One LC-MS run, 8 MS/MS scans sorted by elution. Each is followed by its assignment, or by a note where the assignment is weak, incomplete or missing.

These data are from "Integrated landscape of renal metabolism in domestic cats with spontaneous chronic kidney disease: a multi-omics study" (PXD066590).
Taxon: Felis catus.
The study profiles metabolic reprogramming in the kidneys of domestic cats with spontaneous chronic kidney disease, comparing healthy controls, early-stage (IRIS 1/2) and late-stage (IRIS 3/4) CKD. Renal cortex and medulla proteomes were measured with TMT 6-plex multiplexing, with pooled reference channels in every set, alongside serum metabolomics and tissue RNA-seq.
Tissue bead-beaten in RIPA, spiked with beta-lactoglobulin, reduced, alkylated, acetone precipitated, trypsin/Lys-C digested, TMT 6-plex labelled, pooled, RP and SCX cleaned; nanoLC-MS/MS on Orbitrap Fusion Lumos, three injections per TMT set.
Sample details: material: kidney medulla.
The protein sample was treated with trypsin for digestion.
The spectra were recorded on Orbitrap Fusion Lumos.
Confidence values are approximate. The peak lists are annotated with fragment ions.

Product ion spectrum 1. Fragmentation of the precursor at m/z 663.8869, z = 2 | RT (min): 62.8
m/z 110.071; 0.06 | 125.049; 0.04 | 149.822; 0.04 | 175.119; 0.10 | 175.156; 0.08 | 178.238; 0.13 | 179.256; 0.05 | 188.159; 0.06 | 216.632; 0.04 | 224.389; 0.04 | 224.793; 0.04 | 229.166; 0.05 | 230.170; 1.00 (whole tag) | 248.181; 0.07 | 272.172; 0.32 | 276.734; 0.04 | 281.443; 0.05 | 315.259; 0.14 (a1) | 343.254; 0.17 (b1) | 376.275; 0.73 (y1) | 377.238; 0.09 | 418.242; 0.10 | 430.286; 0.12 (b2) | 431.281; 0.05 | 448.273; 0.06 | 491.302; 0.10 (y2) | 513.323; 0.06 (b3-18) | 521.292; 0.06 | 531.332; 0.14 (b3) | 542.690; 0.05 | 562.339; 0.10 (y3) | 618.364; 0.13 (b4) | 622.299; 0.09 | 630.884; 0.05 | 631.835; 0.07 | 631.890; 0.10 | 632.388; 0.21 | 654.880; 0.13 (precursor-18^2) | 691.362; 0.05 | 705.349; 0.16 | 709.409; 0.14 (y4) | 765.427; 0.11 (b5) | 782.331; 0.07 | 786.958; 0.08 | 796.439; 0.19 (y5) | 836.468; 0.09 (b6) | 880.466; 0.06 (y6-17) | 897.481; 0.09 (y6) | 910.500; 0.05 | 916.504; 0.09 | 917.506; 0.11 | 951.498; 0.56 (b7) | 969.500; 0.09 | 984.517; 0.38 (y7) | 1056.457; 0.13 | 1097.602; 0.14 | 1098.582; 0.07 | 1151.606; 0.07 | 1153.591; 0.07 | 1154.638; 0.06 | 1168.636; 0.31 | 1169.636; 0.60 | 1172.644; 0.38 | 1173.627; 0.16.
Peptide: [+229.1629]-LSTSFADK[+229.1629], probability 98%
Molecular formula: C54[13C]8H101N11[15N]2O18 | Bonds covered: 7 of 7

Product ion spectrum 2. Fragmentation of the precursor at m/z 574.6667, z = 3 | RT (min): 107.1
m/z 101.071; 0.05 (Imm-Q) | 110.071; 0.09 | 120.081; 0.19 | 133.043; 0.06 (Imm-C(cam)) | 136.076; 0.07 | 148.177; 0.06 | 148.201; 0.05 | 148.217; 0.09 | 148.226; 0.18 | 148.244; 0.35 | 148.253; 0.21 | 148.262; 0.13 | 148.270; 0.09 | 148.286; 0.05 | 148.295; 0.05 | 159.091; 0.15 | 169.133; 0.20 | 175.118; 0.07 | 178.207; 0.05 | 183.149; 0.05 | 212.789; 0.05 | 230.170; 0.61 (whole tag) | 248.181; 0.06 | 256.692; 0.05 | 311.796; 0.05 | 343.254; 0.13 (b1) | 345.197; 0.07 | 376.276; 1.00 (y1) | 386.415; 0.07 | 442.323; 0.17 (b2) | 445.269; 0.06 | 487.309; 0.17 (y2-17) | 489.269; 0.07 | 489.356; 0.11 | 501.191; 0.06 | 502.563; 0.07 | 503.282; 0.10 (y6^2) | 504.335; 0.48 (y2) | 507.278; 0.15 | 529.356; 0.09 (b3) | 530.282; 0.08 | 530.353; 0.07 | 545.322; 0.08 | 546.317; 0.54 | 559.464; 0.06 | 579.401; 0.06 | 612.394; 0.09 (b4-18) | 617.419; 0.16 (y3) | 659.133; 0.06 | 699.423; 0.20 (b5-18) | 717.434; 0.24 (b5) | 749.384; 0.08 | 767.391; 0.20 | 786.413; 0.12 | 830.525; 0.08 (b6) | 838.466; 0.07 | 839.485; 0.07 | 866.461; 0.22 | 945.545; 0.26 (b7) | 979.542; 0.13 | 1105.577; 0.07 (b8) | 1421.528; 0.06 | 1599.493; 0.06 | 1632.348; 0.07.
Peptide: [+229.1629]-IVSTSLDC[+57.0215]LQK[+229.1629], probability 99%
Molecular formula: C69[13C]8H134N16[15N]2O23S | Bonds covered: 9 of 10

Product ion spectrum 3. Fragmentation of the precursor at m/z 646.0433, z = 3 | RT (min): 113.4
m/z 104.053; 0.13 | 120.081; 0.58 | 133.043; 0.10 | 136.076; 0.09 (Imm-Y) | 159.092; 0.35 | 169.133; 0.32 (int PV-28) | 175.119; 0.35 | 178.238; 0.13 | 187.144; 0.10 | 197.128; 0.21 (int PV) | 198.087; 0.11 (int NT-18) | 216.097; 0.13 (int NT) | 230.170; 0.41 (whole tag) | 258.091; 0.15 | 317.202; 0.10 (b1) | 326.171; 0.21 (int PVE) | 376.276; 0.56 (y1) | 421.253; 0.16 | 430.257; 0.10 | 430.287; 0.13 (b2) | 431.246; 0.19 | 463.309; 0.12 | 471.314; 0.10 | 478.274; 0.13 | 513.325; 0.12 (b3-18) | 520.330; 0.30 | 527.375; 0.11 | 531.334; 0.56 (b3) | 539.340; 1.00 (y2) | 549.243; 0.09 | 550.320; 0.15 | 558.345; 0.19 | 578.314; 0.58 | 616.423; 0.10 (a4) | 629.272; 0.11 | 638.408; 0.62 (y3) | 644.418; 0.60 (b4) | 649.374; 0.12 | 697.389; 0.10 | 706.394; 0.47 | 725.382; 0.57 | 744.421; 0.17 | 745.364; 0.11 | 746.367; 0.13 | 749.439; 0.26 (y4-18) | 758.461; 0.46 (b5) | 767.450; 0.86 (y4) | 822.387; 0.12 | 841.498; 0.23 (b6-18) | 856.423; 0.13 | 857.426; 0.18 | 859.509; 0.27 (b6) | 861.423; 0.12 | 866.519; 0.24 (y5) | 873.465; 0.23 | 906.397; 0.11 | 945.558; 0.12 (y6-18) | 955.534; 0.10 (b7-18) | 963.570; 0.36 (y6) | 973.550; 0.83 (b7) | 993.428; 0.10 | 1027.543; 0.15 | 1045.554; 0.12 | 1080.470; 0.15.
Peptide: [+229.1629]-SLTINTNPVEVYK[+229.1629], probability 99%
Molecular formula: C82[13C]8H148N18[15N]2O26 | Bonds covered: 12 of 12

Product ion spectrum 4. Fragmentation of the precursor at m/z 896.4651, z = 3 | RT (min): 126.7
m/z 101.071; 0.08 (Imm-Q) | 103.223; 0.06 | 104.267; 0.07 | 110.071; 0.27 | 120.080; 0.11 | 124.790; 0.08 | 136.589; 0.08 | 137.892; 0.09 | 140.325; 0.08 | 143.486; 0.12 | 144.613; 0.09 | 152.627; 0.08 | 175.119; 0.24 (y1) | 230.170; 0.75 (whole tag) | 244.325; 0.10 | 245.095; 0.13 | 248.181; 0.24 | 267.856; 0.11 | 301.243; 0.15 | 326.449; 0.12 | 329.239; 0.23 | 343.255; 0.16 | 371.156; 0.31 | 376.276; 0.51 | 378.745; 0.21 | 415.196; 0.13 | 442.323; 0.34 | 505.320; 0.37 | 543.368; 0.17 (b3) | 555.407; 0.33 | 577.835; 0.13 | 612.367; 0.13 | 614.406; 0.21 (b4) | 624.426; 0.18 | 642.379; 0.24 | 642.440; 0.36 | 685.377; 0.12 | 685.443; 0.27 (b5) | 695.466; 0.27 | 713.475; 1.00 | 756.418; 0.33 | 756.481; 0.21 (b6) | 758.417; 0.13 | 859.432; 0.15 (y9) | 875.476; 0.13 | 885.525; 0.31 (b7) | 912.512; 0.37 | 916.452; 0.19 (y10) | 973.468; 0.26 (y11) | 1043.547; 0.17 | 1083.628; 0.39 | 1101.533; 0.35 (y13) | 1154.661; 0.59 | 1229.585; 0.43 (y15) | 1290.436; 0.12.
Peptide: [+229.1629]-SLLAAAESSASLQGAGAGGGGGVGDLER, probability 90%
Molecular formula: C108[13C]4H188N33[15N]O42 | Bonds covered: 11 of 27

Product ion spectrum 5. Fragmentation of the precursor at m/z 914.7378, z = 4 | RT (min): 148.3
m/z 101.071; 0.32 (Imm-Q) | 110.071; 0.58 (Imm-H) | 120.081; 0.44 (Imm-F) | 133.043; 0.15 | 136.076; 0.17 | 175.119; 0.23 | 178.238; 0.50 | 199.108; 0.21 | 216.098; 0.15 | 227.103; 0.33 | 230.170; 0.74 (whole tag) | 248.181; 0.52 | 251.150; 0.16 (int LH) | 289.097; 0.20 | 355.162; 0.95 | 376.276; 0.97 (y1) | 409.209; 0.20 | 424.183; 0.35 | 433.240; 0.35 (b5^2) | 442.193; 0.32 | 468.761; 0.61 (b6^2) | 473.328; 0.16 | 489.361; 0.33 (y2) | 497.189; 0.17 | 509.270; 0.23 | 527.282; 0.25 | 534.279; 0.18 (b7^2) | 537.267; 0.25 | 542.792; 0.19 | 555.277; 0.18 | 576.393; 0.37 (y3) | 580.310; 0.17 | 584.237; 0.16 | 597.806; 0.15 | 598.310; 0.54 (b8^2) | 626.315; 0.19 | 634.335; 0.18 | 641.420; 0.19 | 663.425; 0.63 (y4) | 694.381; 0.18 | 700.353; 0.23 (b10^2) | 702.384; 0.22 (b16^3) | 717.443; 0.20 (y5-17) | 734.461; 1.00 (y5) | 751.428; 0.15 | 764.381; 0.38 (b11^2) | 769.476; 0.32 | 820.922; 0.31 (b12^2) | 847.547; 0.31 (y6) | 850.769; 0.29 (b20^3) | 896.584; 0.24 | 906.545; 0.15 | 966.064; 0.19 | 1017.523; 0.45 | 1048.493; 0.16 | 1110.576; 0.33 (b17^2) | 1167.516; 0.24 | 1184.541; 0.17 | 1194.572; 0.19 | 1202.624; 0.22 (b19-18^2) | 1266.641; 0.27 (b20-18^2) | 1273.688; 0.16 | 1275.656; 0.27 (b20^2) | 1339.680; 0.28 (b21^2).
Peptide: [+229.1629]-QLHEQAMQFGQLLTHLDTTQQMIASSLK[+229.1629], probability 99%
Molecular formula: C154[13C]8H265N41[15N]2O48S2 | Bonds covered: 17 of 27

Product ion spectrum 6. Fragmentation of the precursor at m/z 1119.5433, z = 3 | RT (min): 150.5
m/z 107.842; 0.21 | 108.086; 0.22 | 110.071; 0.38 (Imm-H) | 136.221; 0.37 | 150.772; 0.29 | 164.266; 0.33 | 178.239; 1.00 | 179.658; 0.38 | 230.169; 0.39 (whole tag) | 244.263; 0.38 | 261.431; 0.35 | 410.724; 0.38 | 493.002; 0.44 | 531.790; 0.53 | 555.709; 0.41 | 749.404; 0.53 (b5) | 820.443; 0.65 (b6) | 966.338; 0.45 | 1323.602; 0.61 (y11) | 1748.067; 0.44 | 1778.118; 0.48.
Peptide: [+229.1629]-TTVSMALEEYLVC[+57.0215]HGIPC[+57.0215]YTLDGDNIR, probability 60%

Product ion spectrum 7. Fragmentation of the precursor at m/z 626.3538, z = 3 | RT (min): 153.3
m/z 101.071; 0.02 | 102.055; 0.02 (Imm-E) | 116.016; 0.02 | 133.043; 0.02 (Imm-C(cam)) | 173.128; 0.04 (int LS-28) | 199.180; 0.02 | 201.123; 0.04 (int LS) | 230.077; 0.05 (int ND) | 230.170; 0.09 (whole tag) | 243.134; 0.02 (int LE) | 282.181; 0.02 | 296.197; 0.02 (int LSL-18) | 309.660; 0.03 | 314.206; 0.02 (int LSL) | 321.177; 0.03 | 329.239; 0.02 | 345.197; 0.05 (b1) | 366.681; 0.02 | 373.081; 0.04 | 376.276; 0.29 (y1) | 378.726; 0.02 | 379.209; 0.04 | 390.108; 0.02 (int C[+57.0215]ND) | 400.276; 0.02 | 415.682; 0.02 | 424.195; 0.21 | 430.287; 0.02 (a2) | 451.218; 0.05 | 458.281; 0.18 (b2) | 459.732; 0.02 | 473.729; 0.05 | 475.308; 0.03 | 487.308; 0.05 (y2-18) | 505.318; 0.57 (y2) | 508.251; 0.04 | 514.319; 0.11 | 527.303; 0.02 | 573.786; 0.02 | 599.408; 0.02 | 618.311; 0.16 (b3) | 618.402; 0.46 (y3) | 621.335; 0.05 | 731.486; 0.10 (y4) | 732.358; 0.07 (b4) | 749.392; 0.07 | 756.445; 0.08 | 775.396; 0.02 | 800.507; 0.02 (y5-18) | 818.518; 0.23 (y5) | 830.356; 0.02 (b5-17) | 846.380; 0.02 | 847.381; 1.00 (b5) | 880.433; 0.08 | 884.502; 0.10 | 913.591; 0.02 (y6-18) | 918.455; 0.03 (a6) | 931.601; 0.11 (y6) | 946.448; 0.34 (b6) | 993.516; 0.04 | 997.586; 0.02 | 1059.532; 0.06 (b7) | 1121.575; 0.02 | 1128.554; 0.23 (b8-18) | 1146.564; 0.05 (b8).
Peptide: [+229.1629]-DIC[+57.0215]NDVLSLLEK[+229.1629], probability 99%
Molecular formula: C76[13C]8H143N17[15N]2O26S | Bonds covered: 11 of 11

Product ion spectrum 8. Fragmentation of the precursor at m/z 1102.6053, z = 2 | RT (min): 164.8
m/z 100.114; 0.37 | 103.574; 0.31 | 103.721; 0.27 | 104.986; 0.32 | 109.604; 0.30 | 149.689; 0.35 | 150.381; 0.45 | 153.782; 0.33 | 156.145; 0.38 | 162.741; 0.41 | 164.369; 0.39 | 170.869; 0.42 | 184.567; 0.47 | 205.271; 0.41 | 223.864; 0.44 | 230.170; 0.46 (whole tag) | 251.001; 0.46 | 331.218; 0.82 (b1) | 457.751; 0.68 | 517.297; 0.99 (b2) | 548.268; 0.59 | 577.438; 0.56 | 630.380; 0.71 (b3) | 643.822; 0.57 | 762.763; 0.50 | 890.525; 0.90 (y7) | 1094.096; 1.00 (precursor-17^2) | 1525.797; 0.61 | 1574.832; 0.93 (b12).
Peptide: [+229.1629]-TWITNSPVADLFVVWAR, probability 90%
Molecular formula: C102[13C]4H159N24[15N]O26 | Bonds covered: 5 of 16